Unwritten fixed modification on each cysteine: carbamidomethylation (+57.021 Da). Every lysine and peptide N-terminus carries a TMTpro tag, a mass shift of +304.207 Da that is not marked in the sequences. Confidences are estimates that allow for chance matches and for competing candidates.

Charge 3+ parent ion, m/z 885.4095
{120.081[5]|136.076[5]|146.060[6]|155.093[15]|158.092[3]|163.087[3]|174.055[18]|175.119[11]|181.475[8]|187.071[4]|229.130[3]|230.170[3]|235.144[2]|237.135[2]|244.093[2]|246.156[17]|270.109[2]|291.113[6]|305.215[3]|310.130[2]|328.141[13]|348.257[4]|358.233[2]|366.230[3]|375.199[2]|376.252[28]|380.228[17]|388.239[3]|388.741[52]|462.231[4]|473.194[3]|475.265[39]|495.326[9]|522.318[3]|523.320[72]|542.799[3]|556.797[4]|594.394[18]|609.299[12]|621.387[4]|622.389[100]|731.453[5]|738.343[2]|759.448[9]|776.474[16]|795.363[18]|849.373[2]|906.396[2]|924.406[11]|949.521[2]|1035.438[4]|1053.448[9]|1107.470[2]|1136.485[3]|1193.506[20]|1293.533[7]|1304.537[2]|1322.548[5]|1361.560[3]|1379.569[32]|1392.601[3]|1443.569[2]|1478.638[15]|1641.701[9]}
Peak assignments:
* 175.119 = y1
* 246.156 = y2
* 375.199 = y3
* 462.231 = y4
* 609.299 = y5
* 738.343 = y6
* 795.363 = y7
* 924.406 = y8
* 1053.448 = y9
* 1443.569 = y13
* 376.252 = b1
* 523.320 = b2
* 622.389 = b3
* 759.448 = b4
* 380.228 = b4++
* 949.521 = b5
* 475.265 = b5++
* 556.797 = b6++
* 158.092 = y1-NH3
* 229.130 = y2-NH3
* 906.396 = y8-H2O
* 1035.438 = y9-H2O
* 1136.485 = y10-CH4SO
* 1193.506 = y11-CH4SO
* 1322.548 = y12-CH4SO
* 1379.569 = y13-CH4SO
* 1478.638 = y14-CH4SO
* 1641.701 = y15-CH4SO
* 348.257 = a1
* 495.326 = a2
* 594.394 = a3
* 731.453 = a4
* 187.071 = int. GE
* 237.135 = int. VH
* 244.093 = int. GEG
* 328.141 = int. HW(kyn)
* 120.081 = F immonium
* 136.076 = Y immonium
* 305.215 = tag ion
Suggested sequence: AFVHW(kyn)YVGEGM(ox)EEGEFSEAR
Confidence in the match: 0.90
Theoretical neutral mass: 2653.2080 Da | Intensity explained: 75% | Stretches of unproven order: G8-M11

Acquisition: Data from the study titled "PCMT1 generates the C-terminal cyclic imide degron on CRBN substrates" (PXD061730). The study covers Homo sapiens and Mus musculus. Experimental condition: run type: fraction series; material: hippocampus; tmt channels: wild type and Crbn knockout mice (4 each); fraction: 7. Protease for the digest: trypsin. MS/MS on Orbitrap Eclipse, fragmentation by HCD.